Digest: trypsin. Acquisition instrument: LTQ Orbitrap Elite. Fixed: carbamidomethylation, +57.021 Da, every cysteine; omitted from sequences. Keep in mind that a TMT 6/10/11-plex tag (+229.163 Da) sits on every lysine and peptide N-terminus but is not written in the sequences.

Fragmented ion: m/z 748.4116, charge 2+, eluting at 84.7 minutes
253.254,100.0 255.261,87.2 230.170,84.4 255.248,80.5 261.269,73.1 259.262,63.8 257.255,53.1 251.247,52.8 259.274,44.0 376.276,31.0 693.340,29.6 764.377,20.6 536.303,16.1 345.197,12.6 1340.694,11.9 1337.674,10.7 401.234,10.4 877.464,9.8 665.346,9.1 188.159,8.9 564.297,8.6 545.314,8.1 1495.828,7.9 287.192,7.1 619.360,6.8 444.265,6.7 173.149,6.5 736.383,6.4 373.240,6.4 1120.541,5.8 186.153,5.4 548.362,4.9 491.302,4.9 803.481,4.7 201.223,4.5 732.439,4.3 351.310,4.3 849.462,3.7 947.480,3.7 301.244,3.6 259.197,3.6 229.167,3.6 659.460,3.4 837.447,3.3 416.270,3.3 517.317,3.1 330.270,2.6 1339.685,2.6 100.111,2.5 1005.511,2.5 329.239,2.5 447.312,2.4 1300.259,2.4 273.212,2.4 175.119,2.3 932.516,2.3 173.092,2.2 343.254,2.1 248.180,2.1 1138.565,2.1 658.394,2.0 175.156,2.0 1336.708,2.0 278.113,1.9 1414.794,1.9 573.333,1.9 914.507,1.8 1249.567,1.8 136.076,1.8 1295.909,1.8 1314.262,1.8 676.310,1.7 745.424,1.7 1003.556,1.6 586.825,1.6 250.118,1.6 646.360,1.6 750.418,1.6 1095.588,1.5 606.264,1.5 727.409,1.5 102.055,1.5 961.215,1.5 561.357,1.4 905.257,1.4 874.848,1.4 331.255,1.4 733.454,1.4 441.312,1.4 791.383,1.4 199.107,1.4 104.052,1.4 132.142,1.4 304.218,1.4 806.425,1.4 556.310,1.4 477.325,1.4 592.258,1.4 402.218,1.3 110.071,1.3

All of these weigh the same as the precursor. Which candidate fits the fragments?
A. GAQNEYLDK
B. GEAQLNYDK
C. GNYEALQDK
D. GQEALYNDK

(C)
Matches (b and y ions) = 5 for A, 5 for B, 15 for C and 5 for D.

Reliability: 0.99
Peak annotations:
376.276  y(1)
491.302  y(2)
619.360  y(3)
732.439  y(4)
803.481  y(5)
932.516  y(6)
1095.588  y(7)
287.192  b(1)
401.234  b(2)
564.297  b(3)
693.340  b(4)
764.377  b(5)
877.464  b(6)
1005.511  b(7)
1120.541  b(8)
914.507  y(6)-H2O
676.310  b(4)-NH3
259.197  a(1)
373.240  a(2)
536.303  a(3)
665.346  a(4)
736.383  a(5)
849.462  a(6)
102.055  imm(E)
136.076  imm(Y)
230.170  intact tag